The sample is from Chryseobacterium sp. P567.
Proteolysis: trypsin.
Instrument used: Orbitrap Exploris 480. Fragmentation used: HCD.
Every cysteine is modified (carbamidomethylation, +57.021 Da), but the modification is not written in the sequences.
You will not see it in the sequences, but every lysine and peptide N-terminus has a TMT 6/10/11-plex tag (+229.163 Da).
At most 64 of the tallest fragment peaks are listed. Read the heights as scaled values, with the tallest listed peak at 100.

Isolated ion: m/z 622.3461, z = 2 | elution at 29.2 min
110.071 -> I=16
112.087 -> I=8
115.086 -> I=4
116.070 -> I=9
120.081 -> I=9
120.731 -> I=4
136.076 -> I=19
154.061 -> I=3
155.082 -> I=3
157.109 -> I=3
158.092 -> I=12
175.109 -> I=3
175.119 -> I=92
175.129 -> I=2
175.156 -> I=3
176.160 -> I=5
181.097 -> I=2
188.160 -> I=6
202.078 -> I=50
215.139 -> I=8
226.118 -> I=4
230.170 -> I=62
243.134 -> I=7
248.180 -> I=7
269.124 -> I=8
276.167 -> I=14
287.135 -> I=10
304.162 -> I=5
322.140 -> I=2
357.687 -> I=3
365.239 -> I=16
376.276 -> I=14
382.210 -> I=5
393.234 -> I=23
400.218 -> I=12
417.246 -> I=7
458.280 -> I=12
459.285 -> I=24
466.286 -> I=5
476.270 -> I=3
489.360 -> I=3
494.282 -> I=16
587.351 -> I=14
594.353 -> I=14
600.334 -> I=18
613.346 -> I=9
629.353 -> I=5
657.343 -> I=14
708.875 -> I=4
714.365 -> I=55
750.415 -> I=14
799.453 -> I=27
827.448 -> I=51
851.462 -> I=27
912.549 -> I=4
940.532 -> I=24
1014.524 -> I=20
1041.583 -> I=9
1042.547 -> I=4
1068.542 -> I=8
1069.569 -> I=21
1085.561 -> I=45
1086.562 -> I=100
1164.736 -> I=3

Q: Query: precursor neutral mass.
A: Using (m/z − 1.00728) × 2, the mass is 1242.678 Da.

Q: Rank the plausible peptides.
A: YTYGILER 0.99

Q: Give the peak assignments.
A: 112.087 (immonium R-NH3) | 136.076 (immonium Y) | 157.109 (y1-H2O) | 158.092 (y1-NH3) | 175.119 (y1) | 215.139 (int LE-CO) | 230.170 (intact tag) | 243.134 (int LE) | 287.135 (y2-NH3) | 304.162 (y2) | 322.140 (int TYG) | 365.239 (a1) | 393.234 (b1) | 400.218 (y3-NH3) | 417.246 (y3) | 466.286 (a2) | 476.270 (b2-H2O) | 494.282 (b2) | 587.351 (y5) | 613.346 (precursor-H2O++) | 629.353 (a3) | 657.343 (b3) | 714.365 (b4) | 750.415 (y6) | 799.453 (a5) | 827.448 (b5) | 851.462 (y7) | 940.532 (b6) | 1041.583 (a7) | 1069.569 (b7)

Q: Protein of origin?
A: Small ribosomal subunit protein uS4 (rpsD, A0A411DNE1, Chryseobacterium indologenes), residues 62 to 69 (shared; other genes: 1).

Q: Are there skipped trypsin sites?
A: None.

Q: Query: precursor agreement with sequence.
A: The theoretical m/z is 622.3478, which gives an error of -2.8 ppm.

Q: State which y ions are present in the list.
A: y1, y2, y3, y5, y6 and y7.